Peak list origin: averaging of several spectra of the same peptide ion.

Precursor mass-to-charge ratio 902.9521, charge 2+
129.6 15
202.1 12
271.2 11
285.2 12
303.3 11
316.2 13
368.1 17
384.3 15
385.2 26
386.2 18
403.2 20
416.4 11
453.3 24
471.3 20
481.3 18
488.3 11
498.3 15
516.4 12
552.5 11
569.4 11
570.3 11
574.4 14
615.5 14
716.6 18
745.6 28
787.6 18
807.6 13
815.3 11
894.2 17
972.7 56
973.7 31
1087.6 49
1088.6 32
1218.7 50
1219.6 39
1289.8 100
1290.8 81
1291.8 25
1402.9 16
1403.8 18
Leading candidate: SGGNSIAMDANATAQLRK (99%)
Modifications: none; Theoretical neutral mass: 1803.8897 Da; Matched intensity: 77%; Backbone bonds with an ion: 12 of 17; Order not shown by the fragments: S1-G3, A10-N11, A14-Q15, R17-K18
Fragment annotation:
mz,ion
1289.8,y12
1290.8,y12 isotope
972.7,y9
1218.7,y11
1087.6,y10
1219.6,y11 isotope
1088.6,y10 isotope
973.7,y9 isotope
745.6,y14++
385.2,b5-H2O
403.2,b5
716.6,y6
787.6,y7
1403.8,y13 isotope
894.2,prec-H2O++
1402.9,y13
498.3,b6-H2O
615.5,y5
316.2,b4
516.4,b6
202.1,b3
570.3,b7-NH3
488.3,a6
303.3,y2
815.3,b9-H2O
416.4,y3
569.4,b7-H2O

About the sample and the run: The sample was taken from Zea mays. MS2 fragmentation method: HCD. MS2 resolution: low (0.5 m/z tolerance).